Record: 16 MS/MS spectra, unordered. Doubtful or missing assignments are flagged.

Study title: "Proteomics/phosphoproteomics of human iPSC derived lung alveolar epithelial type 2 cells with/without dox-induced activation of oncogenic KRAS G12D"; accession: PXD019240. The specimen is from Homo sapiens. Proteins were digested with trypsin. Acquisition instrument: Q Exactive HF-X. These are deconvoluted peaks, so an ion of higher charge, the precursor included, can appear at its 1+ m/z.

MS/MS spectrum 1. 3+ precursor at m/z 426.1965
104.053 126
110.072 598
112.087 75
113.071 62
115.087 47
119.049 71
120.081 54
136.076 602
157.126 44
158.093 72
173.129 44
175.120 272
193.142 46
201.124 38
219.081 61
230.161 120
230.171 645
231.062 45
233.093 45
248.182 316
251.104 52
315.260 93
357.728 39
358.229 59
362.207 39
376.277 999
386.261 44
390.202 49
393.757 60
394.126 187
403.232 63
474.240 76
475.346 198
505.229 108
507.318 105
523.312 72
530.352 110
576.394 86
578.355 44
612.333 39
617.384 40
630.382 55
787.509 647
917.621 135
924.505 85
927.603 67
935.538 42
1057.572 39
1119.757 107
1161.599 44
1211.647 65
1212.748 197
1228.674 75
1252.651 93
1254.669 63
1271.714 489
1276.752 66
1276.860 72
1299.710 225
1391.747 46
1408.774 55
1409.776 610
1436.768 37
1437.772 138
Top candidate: YDDM[Oxidation]ASAMK[TMT6plex]
Probability correct: 0.90
Next best: YDDMASAM[Oxidation]K[TMT6plex] - 0.05
Too few site-determining ions to place the modification firmly.
Matched intensity: 29% | Neutral mass: 1275.568 Da
Ion assignments, assuming the first: 376.277 (y1+), 507.318 (y2+), 578.355 (y3+), 394.126 (b3+), 251.104 (a2+), 104.053 (immonium M), 136.076 (immonium Y), 230.171 (cleaved tag)

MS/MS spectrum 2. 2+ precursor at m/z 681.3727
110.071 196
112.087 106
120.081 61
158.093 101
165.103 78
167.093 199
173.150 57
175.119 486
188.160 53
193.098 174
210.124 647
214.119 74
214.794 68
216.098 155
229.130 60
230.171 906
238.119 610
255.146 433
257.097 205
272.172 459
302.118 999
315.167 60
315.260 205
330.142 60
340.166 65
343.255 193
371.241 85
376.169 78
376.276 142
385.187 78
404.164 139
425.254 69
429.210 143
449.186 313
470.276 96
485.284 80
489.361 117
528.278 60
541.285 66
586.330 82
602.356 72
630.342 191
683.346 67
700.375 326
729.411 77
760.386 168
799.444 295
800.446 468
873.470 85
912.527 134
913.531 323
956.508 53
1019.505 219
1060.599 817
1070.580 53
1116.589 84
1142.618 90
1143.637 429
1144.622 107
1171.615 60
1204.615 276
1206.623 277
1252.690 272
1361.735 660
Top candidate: [TMT6plex]-IC[Carbamidomethyl]QELTAAAR
Probability correct: 0.75
Next best: none in contention
Neutral mass: 1360.731 Da
Ion assignments: 175.119 (y1+), 602.356 (y6+), 1019.505 (y9+), 343.255 (b1+), 760.386 (b4+), 873.470 (b5+), 1116.589 (b8+), 158.093 (y1-NH3+), 229.130 (y2-NH3+), 956.508 (b6-H2O+), 315.260 (a1+), 1361.735 (parent+), 112.087 (immonium R-NH3), 230.171 (cleaved tag)

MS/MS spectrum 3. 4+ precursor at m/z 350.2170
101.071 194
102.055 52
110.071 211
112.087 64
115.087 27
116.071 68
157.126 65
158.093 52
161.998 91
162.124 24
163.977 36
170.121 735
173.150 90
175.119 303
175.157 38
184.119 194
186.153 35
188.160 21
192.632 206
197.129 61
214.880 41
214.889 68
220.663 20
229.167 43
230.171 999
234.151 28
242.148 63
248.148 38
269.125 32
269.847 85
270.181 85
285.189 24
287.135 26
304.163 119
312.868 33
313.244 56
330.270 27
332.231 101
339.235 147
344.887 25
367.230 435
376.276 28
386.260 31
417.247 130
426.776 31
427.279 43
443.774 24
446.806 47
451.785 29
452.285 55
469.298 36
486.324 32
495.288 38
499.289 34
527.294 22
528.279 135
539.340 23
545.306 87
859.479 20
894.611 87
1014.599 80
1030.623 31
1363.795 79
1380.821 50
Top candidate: [TMT6plex]-HQK[TMT6plex]QLER at M+1
Probability correct: 0.99
Next best: none in contention
Matched intensity: 55% | Neutral mass: 1396.839 Da (M+1 peak)
Ion assignments: 175.119 (y1+), 304.163 (y2+), 417.247 (y3+), 545.306 (y4+), 451.785 (y5++), 1030.623 (y6+), 367.230 (b1+), 184.119 (b1++), 495.288 (b2+), 248.148 (b2++), 426.776 (b3++), 158.093 (y1-NH3+), 287.135 (y2-NH3+), 527.294 (y4-H2O+), 528.279 (y4-NH3+), 339.235 (a1+), 101.071 (immonium Q), 102.055 (immonium E), 110.071 (immonium H), 112.087 (immonium R-NH3), 230.171 (cleaved tag), 427.279 (b3++ 13C), 452.285 (y5++ 13C)

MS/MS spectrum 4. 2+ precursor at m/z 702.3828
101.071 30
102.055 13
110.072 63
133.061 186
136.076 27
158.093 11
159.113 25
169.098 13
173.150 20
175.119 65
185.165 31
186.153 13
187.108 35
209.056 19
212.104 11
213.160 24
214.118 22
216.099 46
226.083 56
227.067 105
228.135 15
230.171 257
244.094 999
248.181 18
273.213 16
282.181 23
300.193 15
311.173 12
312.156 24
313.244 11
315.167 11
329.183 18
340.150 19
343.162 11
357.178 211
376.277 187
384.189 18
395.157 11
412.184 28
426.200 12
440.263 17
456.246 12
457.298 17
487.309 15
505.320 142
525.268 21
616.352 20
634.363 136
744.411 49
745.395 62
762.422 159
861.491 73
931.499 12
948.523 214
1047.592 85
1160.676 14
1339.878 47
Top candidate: DQIVSVQEEK[TMT6plex]
Probability correct: 0.99
Next best: none in contention
Matched intensity: 82% | Neutral mass: 1402.751 Da
Ion assignments: 376.277 (y1+), 505.320 (y2+), 634.363 (y3+), 762.422 (y4+), 861.491 (y5+), 948.523 (y6+), 1047.592 (y7+), 1160.676 (y8+), 244.094 (b2+), 357.178 (b3+), 456.246 (b4+), 487.309 (y2-H2O+), 616.352 (y3-H2O+), 744.411 (y4-H2O+), 745.395 (y4-NH3+), 931.499 (y6-NH3+), 226.083 (b2-H2O+), 227.067 (b2-NH3+), 340.150 (b3-NH3+), 525.268 (b5-H2O+), 216.099 (a2+), 329.183 (a3+), 159.113 (internal VS-CO), 169.098 (internal VS-H2O), 185.165 (internal IV-CO), 187.108 (internal VS), 213.160 (internal IV), 228.135 (internal VQ), 282.181 (internal IVS-H2O), 300.193 (internal IVS), 315.167 (internal SVQ), 101.071 (immonium Q), 102.055 (immonium E), 230.171 (cleaved tag)

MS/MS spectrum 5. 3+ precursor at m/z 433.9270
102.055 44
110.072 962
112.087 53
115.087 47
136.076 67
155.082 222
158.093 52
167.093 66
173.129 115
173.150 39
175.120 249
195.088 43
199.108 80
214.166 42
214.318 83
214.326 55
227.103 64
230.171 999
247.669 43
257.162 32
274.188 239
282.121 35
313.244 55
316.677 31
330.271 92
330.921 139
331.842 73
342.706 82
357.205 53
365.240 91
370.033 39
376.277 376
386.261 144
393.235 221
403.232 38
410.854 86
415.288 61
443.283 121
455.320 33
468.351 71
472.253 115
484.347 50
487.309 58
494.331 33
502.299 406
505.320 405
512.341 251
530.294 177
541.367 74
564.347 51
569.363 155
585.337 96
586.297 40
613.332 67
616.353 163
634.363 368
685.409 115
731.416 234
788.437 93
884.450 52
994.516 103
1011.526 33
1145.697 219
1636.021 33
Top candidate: GPK[TMT6plex]GPEEK[TMT6plex]
Probability correct: 0.99
Next best: none in contention
Matched intensity: 44% | Neutral mass: 1298.759 Da
Ion assignments: 376.277 (y1+), 505.320 (y2+), 634.363 (y3+), 731.416 (y4+), 788.437 (y5+), 1145.697 (y6+), 155.082 (b2+), 512.341 (b3+), 569.363 (b4+), 487.309 (y2-H2O+), 616.353 (y3-H2O+), 357.205 (y4-H2O++), 564.347 (y6-H2O++), 494.331 (b3-H2O+), 247.669 (b3-H2O++), 484.347 (a3+), 541.367 (a4+), 102.055 (immonium E), 230.171 (cleaved tag)

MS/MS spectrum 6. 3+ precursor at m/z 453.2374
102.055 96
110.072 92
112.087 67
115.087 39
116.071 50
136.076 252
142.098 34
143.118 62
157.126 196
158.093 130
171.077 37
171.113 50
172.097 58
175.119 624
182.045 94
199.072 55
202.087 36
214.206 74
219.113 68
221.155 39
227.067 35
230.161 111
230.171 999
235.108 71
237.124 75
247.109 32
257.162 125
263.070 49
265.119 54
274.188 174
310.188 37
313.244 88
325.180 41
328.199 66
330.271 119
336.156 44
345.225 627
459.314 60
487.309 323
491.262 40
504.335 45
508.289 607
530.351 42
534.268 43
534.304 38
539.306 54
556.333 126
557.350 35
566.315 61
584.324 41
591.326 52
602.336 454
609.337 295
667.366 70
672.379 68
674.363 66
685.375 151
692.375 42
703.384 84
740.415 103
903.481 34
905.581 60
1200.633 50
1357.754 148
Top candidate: K[TMT6plex]EDM[Oxidation]TYAVR
Probability correct: 0.70
Next best: [TMT6plex]-KEDM[Oxidation]TYAVR - 0.25
Too few site-determining ions to place the modification firmly.
Neutral mass: 1356.690 Da
Ion assignments, assuming the first: 175.119 (y1+), 274.188 (y2+), 345.225 (y3+), 508.289 (y4+), 609.337 (y5+), 487.309 (b2+), 602.336 (b3+), 158.093 (y1-NH3+), 257.162 (y2-NH3+), 328.199 (y3-NH3+), 491.262 (y4-NH3+), 591.326 (y5-H2O+), 692.375 (y6-CH4SO+), 584.324 (b3-H2O+), 685.375 (b4-CH4SO+), 330.271 (a1+), 459.314 (a2+), 143.118 (internal AV-CO), 171.113 (internal AV), 235.108 (internal YA), 237.124 (internal TY-CO), 247.109 (internal TY-H2O), 263.070 (internal DM[Oxidation]), 265.119 (internal TY), 336.156 (internal TYA), 102.055 (immonium E), 112.087 (immonium R-NH3), 136.076 (immonium Y), 230.171 (cleaved tag)

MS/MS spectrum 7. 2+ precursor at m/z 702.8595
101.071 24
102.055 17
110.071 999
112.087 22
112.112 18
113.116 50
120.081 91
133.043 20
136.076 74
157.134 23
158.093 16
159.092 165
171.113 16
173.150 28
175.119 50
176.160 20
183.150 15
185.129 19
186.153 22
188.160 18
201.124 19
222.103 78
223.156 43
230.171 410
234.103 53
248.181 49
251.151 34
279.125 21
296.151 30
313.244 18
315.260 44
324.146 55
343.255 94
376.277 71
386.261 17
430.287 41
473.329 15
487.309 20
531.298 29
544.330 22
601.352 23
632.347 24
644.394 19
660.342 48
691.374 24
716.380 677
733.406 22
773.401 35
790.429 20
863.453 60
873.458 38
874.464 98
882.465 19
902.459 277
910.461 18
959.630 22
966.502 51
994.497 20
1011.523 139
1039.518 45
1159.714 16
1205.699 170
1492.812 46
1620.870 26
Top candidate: [TMT6plex]-LSGGGDWHIAY
Probability correct: 0.99
Next best: none in contention
Matched intensity: 69% | Neutral mass: 1403.704 Da
Ion assignments: 343.255 (b1+), 430.287 (b2+), 487.309 (b3+), 544.330 (b4+), 601.352 (b5+), 716.380 (b6+), 902.459 (b7+), 1039.518 (b8+), 315.260 (a1+), 874.464 (a7+), 1011.523 (a8+), 157.134 (internal IA-CO), 185.129 (internal IA), 223.156 (internal HI-CO), 251.151 (internal HI), 296.151 (internal WH-CO), 324.146 (internal WH), 110.071 (immonium H), 136.076 (immonium Y), 159.092 (immonium W), 230.171 (cleaved tag)

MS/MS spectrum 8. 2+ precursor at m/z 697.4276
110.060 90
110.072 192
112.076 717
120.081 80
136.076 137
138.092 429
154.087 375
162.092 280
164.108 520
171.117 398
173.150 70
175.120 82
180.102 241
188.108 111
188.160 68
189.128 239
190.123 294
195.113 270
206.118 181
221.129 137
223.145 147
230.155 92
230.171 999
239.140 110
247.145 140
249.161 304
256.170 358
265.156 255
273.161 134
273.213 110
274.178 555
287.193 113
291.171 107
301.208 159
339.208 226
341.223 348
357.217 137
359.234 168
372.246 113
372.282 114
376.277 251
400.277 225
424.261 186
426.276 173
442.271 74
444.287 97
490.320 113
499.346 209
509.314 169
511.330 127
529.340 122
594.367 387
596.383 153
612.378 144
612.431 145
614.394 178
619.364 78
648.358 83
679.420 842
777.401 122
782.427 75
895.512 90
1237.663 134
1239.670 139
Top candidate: [TMT6plex]-GLVLYENK[TMT6plex]
Probability correct: 0.90
Next best: none in contention
Matched intensity: 18% | Neutral mass: 1392.841 Da
Ion assignments: 376.277 (y1+), 490.320 (y2+), 619.364 (y3+), 782.427 (y4+), 895.512 (y5+), 287.193 (b1+), 400.277 (b2+), 499.346 (b3+), 612.431 (b4+), 372.282 (a2+), 136.076 (immonium Y), 230.171 (cleaved tag)

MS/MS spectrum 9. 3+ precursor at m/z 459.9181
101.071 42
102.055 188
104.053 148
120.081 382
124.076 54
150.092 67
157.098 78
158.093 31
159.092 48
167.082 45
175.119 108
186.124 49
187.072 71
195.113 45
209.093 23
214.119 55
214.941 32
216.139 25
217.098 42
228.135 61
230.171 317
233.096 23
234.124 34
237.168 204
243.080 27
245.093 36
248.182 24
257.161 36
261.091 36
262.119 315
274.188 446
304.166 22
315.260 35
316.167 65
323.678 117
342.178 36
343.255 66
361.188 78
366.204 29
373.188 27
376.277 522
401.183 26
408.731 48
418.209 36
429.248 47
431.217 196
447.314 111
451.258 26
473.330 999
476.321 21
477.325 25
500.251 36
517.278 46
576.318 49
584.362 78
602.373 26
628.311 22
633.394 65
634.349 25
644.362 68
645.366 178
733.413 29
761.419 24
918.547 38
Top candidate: GVFNVQMEPK[TMT6plex]
Probability correct: 0.99
Next best: none in contention
Matched intensity: 62% | Neutral mass: 1376.732 Da
Ion assignments: 376.277 (y1+), 473.330 (y2+), 237.168 (y2++), 602.373 (y3+), 733.413 (y4+), 157.098 (b2+), 304.166 (b3+), 418.209 (b4+), 517.278 (b5+), 584.362 (y3-H2O+), 401.183 (b4-NH3+), 500.251 (b5-NH3+), 628.311 (b6-NH3+), 186.124 (internal NV-CO), 214.119 (internal NV), 228.135 (internal VQ), 233.096 (internal ME-CO), 234.124 (internal FN-CO), 243.080 (internal ME-H2O), 261.091 (internal ME), 262.119 (internal FN), 342.178 (internal NVQ), 361.188 (internal VFN), 101.071 (immonium Q), 102.055 (immonium E), 104.053 (immonium M), 120.081 (immonium F), 230.171 (cleaved tag)

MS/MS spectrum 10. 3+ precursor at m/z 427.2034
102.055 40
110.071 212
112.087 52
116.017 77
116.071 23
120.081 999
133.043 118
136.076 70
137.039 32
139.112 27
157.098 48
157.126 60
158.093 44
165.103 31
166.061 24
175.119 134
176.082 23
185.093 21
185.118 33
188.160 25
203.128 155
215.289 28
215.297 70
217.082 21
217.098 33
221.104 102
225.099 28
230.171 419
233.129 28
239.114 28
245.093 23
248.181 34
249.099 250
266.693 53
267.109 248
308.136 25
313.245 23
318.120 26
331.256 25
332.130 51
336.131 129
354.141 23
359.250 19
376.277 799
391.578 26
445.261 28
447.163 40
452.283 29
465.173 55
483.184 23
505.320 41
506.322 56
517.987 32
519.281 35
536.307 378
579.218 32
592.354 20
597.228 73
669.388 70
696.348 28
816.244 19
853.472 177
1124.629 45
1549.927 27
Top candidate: EHSENFC[Carbamidomethyl]K[TMT6plex]
Probability correct: 0.99
Next best: none in contention
Matched intensity: 66% | Neutral mass: 1278.588 Da
Ion assignments: 376.277 (y1+), 536.307 (y2+), 267.109 (b2+), 354.141 (b3+), 483.184 (b4+), 597.228 (b5+), 359.250 (y1-NH3+), 519.281 (y2-NH3+), 249.099 (b2-H2O+), 336.131 (b3-H2O+), 465.173 (b4-H2O+), 579.218 (b5-H2O+), 102.055 (a1+), 239.114 (a2+), 217.082 (internal SE), 225.099 (internal HS), 110.071 (immonium H), 120.081 (immonium F), 133.043 (immonium C(cam)), 230.171 (cleaved tag)

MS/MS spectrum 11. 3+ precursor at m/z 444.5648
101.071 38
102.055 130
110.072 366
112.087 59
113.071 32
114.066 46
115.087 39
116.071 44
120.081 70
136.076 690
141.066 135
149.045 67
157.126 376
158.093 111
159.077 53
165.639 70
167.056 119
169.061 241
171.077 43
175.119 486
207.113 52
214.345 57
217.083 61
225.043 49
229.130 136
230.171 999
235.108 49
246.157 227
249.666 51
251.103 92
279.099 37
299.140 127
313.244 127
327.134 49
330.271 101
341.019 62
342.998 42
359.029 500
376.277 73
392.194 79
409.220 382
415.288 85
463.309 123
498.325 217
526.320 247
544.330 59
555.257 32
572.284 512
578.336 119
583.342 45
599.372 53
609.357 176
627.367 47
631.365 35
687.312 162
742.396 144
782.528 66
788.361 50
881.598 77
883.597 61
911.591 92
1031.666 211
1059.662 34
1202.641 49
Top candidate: EGK[TMT6plex]TDYYAR
Probability correct: 0.99
Next best: none in contention
Matched intensity: 59% | Neutral mass: 1330.673 Da
Ion assignments: 175.119 (y1+), 246.157 (y2+), 409.220 (y3+), 572.284 (y4+), 687.312 (y5+), 788.361 (y6+), 1202.641 (y8+), 544.330 (b3+), 158.093 (y1-NH3+), 229.130 (y2-NH3+), 392.194 (y3-NH3+), 555.257 (y4-NH3+), 169.061 (b2-H2O+), 526.320 (b3-H2O+), 627.367 (b4-H2O+), 742.396 (b5-H2O+), 102.055 (a1+), 159.077 (a2+), 207.113 (internal YA-CO), 217.083 (internal TD), 235.108 (internal YA), 251.103 (internal DY-CO), 279.099 (internal DY), 299.140 (internal YY-CO), 327.134 (internal YY), 415.288 (internal GK[TMT6plex]), 631.365 (internal GK[TMT6plex]TD), 112.087 (immonium R-NH3), 136.076 (immonium Y), 230.171 (cleaved tag)

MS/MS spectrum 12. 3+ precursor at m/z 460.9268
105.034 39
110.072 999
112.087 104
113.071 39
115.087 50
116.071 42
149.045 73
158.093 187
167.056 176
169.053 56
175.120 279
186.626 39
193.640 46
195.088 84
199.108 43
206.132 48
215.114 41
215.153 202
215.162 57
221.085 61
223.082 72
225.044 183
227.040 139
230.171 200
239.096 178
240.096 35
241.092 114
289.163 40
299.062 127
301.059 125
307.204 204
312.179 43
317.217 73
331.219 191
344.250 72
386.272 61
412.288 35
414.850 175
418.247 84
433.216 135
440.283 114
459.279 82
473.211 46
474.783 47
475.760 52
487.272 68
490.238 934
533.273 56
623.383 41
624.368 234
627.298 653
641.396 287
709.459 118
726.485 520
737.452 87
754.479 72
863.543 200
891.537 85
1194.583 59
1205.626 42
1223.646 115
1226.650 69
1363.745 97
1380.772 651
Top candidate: [TMT6plex]-RAPSIHGGSGGR
Probability correct: 0.99
Next best: none in contention
Matched intensity: 64% | Neutral mass: 1379.759 Da
Ion assignments: 175.120 (y1+), 289.163 (y3+), 433.216 (y5+), 490.238 (y6+), 627.298 (y7+), 386.272 (b1+), 193.640 (b1++), 641.396 (b4+), 754.479 (b5+), 891.537 (b6+), 474.783 (b7++), 158.093 (y1-NH3+), 215.114 (y2-NH3+), 473.211 (y6-NH3+), 440.283 (b2-NH3+), 623.383 (b4-H2O+), 624.368 (b4-NH3+), 737.452 (b5-NH3+), 726.485 (a5+), 863.543 (a6+), 1380.772 (parent+), 195.088 (internal HG), 110.072 (immonium H), 112.087 (immonium R-NH3), 230.171 (cleaved tag)

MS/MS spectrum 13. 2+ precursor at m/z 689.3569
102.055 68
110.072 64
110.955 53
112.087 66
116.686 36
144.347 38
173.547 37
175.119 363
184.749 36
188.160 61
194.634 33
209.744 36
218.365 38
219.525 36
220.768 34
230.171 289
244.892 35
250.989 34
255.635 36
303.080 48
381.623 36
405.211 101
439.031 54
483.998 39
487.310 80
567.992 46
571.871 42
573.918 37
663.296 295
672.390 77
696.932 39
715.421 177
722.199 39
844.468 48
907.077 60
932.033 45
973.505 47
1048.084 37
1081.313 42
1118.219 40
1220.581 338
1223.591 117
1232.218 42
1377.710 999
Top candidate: K[TMT6plex]ELDEETER
Probability correct: 0.40
Next best: [TMT6plex]-KELDEETER - 0.25
Too few site-determining ions to place the modification firmly.
Neutral mass: 1376.699 Da
Ion assignments, assuming the first: 175.119 (y1+), 405.211 (y3+), 663.296 (y5+), 487.310 (b2+), 715.421 (b4+), 844.468 (b5+), 973.505 (b6+), 1377.710 (parent+), 102.055 (immonium E), 112.087 (immonium R-NH3), 230.171 (cleaved tag)

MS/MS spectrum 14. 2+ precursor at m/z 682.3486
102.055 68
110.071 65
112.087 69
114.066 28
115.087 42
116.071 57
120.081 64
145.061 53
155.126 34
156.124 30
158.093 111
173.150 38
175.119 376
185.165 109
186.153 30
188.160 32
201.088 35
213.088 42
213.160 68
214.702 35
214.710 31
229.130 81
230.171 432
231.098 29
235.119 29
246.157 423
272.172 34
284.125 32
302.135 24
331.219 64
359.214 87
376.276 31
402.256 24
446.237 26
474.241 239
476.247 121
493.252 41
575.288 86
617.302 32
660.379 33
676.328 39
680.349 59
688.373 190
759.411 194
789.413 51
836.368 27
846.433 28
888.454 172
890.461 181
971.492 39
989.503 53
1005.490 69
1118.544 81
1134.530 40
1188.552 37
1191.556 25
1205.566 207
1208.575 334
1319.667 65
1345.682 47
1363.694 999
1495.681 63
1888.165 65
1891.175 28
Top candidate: [TMT6plex]-EDTLAETEAR
Probability correct: 0.99
Next best: none in contention
Matched intensity: 69% | Neutral mass: 1362.683 Da
Ion assignments: 175.119 (y1+), 246.157 (y2+), 476.247 (y4+), 676.328 (y6+), 789.413 (y7+), 890.461 (y8+), 1005.490 (y9+), 359.214 (b1+), 474.241 (b2+), 575.288 (b3+), 688.373 (b4+), 759.411 (b5+), 888.454 (b6+), 989.503 (b7+), 1118.544 (b8+), 158.093 (y1-NH3+), 229.130 (y2-NH3+), 971.492 (b7-H2O+), 331.219 (a1+), 660.379 (a4+), 1363.694 (parent+), 201.088 (internal AE), 213.088 (internal ET-H2O), 231.098 (internal ET), 284.125 (internal AET-H2O), 302.135 (internal AET), 102.055 (immonium E), 112.087 (immonium R-NH3), 230.171 (cleaved tag)

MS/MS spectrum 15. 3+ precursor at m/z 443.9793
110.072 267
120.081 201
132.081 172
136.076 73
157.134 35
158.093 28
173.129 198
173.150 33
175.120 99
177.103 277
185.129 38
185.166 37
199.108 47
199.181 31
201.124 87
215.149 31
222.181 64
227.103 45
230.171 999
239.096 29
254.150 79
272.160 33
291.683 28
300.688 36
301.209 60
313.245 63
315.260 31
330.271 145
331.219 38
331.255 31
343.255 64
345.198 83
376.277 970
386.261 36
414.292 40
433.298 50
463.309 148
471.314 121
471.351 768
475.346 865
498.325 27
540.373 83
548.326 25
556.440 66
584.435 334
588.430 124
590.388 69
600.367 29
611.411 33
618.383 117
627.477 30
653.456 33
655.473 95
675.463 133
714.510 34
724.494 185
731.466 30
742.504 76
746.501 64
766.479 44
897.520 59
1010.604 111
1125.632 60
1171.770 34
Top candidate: K[TMT6plex]LLASLVK[TMT6plex]
Probability correct: 0.90
Next best: none in contention
Matched intensity: 64% | Neutral mass: 1328.916 Da
Ion assignments: 376.277 (y1+), 475.346 (y2+), 588.430 (y3+), 675.463 (y4+), 746.501 (y5+), 471.351 (b2+), 584.435 (b3+), 655.473 (b4+), 742.504 (b5+), 724.494 (b5-H2O+), 330.271 (a1+), 556.440 (a3+), 627.477 (a4+), 714.510 (a5+), 157.134 (internal LA-CO), 173.129 (internal SL-CO), 185.129 (internal LA), 201.124 (internal SL), 254.150 (internal LAS-H2O), 272.160 (internal LAS), 230.171 (cleaved tag)

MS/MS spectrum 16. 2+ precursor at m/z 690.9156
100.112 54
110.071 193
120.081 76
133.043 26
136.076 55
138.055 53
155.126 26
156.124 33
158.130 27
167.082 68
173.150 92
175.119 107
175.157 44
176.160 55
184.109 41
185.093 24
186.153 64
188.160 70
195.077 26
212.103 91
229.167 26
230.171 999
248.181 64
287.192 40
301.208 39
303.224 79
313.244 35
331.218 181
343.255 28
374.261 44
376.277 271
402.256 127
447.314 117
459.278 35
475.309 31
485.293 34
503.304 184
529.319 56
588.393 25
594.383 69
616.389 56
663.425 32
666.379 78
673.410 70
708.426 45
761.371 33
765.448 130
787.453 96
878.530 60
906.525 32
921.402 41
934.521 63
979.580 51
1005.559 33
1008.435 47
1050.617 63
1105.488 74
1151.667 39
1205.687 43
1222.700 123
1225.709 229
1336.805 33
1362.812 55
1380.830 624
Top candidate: [TMT6plex]-TATLGNFAK[TMT6plex]
Probability correct: 0.99
Next best: none in contention
Matched intensity: 61% | Neutral mass: 1379.817 Da
Ion assignments: 376.277 (y1+), 447.314 (y2+), 594.383 (y3+), 708.426 (y4+), 765.448 (y5+), 878.530 (y6+), 979.580 (y7+), 1050.617 (y8+), 331.218 (b1+), 402.256 (b2+), 503.304 (b3+), 616.389 (b4+), 673.410 (b5+), 787.453 (b6+), 934.521 (b7+), 1005.559 (b8+), 485.293 (b3-H2O+), 303.224 (a1+), 374.261 (a2+), 475.309 (a3+), 588.393 (a4+), 906.525 (a7+), 1380.830 (parent+), 120.081 (immonium F), 230.171 (cleaved tag)